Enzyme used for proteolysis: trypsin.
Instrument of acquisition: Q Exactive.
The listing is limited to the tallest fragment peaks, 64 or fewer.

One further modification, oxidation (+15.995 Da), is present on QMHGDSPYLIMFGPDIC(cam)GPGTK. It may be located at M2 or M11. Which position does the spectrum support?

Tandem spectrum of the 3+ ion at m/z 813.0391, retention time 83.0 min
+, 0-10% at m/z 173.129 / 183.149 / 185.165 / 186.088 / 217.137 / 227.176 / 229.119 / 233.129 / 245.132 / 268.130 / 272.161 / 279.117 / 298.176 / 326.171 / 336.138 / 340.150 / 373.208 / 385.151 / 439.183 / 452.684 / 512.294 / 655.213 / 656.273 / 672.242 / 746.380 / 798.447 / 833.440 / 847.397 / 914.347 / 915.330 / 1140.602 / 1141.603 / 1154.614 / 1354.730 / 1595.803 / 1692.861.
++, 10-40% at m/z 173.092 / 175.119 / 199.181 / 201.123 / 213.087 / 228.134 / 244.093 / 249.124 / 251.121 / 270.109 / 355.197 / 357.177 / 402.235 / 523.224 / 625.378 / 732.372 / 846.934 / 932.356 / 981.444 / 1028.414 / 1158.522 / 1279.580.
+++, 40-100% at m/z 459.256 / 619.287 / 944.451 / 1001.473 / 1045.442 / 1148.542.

b8 at 932.356, b9 at 1045.442 and y12 at 1279.580: consistent with M2, not with M11. Site: M2. Peptide: QM(ox)HGDSPYLIMFGPDIC(cam)GPGTK.

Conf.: confident
Peak labels: y4 = 402.24; y5 = 459.26; y6 = 619.29; y7 = 732.37; y8 = 847.40; y9 = 944.45; y10 = 1001.47; y11 = 1148.54; y12 = 1279.58; b6 = 672.24; b7++ = 385.15; b8 = 932.36; b9 = 1045.44; b9++ = 523.22; b10 = 1158.52; b6-NH3 = 655.21; b8-H2O = 914.35; b8-NH3 = 915.33; b9-CH4SO = 981.44; b9-NH3 = 1028.41; internal LI-CO = 199.18; internal DI-CO = 201.12; internal PD = 213.09; internal IM-CO = 217.14; internal LI = 227.18; internal DI = 229.12; internal IM = 245.13; internal MF-CO = 251.12; internal GPD = 270.11; internal MF = 279.12; internal PDI = 326.17; internal MFG = 336.14